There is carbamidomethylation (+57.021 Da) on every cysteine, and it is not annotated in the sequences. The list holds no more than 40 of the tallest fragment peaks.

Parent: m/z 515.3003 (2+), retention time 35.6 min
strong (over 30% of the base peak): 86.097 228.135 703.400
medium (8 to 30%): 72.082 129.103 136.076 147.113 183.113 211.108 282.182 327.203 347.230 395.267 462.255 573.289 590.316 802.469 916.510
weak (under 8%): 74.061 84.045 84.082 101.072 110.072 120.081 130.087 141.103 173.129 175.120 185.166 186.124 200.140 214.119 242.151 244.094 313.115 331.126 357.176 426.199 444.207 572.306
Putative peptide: LNVIQDSIK
Estimated probability: 99%
Formula: C45H80N12O15
Precursor error: -0.5 ppm
Matched intensity: 83%
Source protein: dolichyl-phosphate beta-glucosyltransferase (FUG_LOCUS356201, A0A2H3FGP1)
Position in protein: 384-392
What each peak is:
- imm V, 72.08
- imm Q-NH3, 84.05
- imm K-NH3, 84.08
- imm L/I, 86.10
- imm Q, 101.07
- y1-H2O, 129.10
- y1-NH3, 130.09
- y1, 147.11
- int NV-CO, 186.12
- a2, 200.14
- b2-NH3, 211.11
- int NV, 214.12
- b2, 228.14
- int IQ, 242.15
- int QD, 244.09
- int QDS-H2O, 313.12
- b3, 327.20
- int QDS, 331.13
- y3, 347.23
- int IQD, 357.18
- int IQDS, 444.21
- y4, 462.26
- y5-H2O, 572.31
- y5-NH3, 573.29
- y5, 590.32
- y6, 703.40
- y7, 802.47
- y8, 916.51

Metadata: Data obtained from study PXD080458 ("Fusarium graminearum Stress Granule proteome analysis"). Origin (species): Fusarium graminearum. Stress granule-enriched fraction separated by SDS-PAGE; bands excised and trypsin digested; EASY-nLC-1000 with PepMap C18, 90 min gradient; Q Exactive, positive mode, data-dependent top-10 HCD. Sample details: extract: stress granule-enriched fraction. Proteins were cut into peptides with trypsin. Tandem mass spectra were obtained on Q Exactive.